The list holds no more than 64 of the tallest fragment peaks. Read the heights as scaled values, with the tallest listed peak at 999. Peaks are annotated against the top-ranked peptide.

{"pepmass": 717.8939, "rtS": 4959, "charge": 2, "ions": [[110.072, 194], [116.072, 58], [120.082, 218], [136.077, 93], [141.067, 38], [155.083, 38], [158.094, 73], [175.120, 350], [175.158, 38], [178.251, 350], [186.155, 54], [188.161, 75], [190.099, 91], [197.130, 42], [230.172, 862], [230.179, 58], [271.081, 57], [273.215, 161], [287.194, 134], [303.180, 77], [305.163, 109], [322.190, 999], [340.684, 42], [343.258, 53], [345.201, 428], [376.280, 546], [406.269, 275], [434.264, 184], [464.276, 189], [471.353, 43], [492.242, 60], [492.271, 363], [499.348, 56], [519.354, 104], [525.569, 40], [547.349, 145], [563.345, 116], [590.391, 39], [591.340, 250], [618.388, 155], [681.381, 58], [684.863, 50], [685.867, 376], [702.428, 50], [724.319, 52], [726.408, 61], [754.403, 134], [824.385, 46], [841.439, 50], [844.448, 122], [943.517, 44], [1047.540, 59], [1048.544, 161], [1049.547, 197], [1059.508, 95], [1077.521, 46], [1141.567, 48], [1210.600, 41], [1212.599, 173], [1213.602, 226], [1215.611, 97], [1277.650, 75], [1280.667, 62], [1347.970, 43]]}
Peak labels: 230.17 -> cleaved tag | 376.28 -> y1 | 345.20 -> b1 | 492.27 -> b2 | 591.34 -> b3 | 120.08 -> imm(F) | 464.28 -> a2 | 754.40 -> b4 | 844.45 -> y4 | 563.35 -> a3 | 1059.51 -> b6 | 136.08 -> imm(Y) | 726.41 -> a4 | 681.38 -> y3 | 841.44 -> b5 | 943.52 -> y5
Peptide matches:
#1 [+229.1629]-DFVYSW[+31.9898]K[+229.1629], probability 0.90
Mods: a TMT 6/10/11-plex tag on the N-terminus, dioxidation on W6 and a TMT 6/10/11-plex tag on K7 | Chemical formula: C63[13C]8H101N11[15N]2O18 | Calculated monoisotopic mass: 1433.7597 Da | Precursor mass error: +9.5 ppm | Explained intensity: 38% | Cleavages seen: 6 of 6 | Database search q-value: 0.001 | Source protein: Extracellular solute-binding protein family 5 (Dhaf_3016, B8FZX8) | Residues: 118-124 | Organism: Desulfitobacterium hafniense | Precursor neutral mass: 1433.773 Da | Order not shown by the fragments: none

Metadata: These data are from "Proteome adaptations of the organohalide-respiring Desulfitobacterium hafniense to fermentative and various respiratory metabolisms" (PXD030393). The sample analysed here came from Desulfitobacterium hafniense DCB-2. Sample conditions: strain: DCB-2; material: cells; extract: OFF-Gel peptide fraction; fraction: 05. Digested with trypsin. Precursors were fragmented using HCD; instrument: Orbitrap Fusion Lumos.